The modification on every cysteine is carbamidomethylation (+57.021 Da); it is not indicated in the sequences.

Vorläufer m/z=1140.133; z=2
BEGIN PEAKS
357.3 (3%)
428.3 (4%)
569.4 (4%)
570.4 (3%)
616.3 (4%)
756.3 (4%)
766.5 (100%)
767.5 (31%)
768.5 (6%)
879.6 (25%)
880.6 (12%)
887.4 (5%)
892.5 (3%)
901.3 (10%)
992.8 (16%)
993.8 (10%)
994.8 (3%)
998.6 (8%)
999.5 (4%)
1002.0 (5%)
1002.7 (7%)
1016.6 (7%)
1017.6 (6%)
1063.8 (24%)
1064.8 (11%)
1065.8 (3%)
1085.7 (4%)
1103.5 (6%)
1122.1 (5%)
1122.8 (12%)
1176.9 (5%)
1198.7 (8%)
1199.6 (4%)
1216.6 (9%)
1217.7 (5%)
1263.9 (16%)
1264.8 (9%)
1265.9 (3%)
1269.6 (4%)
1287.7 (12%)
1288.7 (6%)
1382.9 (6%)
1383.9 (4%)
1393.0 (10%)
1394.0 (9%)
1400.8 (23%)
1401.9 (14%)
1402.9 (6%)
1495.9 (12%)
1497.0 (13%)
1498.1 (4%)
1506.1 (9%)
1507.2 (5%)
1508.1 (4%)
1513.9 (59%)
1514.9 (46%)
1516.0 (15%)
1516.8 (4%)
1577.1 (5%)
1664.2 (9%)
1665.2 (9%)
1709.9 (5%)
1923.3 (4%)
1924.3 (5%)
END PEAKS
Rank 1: IYSN[Deamidated]HSALESLALIPLQAPLK (prob. 0.95)
Modified residues: deamidation on N4
Molecular formula: C105H171N25O31
Calculated monoisotopic mass: 2278.2573 Da
Share of listed intensity explained: 83%
Protein: Phospholipid transfer protein (PLTP, P55058)
Location: 395-415
Taxon: Homo sapiens
Neutral mass: 2278.251 Da
Fragment assignments:
357.3: y(3)
428.3: y(4)
766.5: y(7)
879.6: y(8)
992.8: y(9)
1063.8: y(10)
1176.9: y(11)
1263.9: y(12)
1393.0: y(13)
1506.1: y(14)
1577.1: y(15)
1664.2: y(16)
901.3: y(17)²⁺
616.3: b(5)
887.4: b(8)
1016.6: b(9)
1103.5: b(10)
1216.6: b(11)
1287.7: b(12)
1400.8: b(13)
1513.9: b(14)
1923.3: b(18)
756.3: b(7)-H2O
998.6: b(9)-H2O
1085.7: b(10)-H2O
1198.7: b(11)-H2O
1269.6: b(12)-H2O
1382.9: b(13)-H2O
1495.9: b(14)-H2O
767.5: y(7) M+1
880.6: y(8) M+1
993.8: y(9) M+1
1064.8: y(10) M+1
1217.7: b(11) M+1
1264.8: y(12) M+1
1288.7: b(12) M+1
1394.0: y(13) M+1
1401.9: b(13) M+1
1507.2: y(14) M+1
1514.9: b(14) M+1
1665.2: y(16) M+1
1924.3: b(18) M+1

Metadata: Origin (species): Homo sapiens. The study compares the proteome of ruptured (ulcerated) regions of human carotid atherosclerotic plaques with stable plaque tissue from the same specimens, using the PROTOMAP approach. Sample details: material: carotid atherosclerotic plaque tissue; clinical group: carotid atherosclerosis; method: SDS-PAGE in-gel tryptic digest, label-free LC-MS/MS; fraction: gel band 1. Proteins were proteolysed with trypsin. Fragmentation technique: CID. Expect fragment mass errors of up to 0.5 m/z.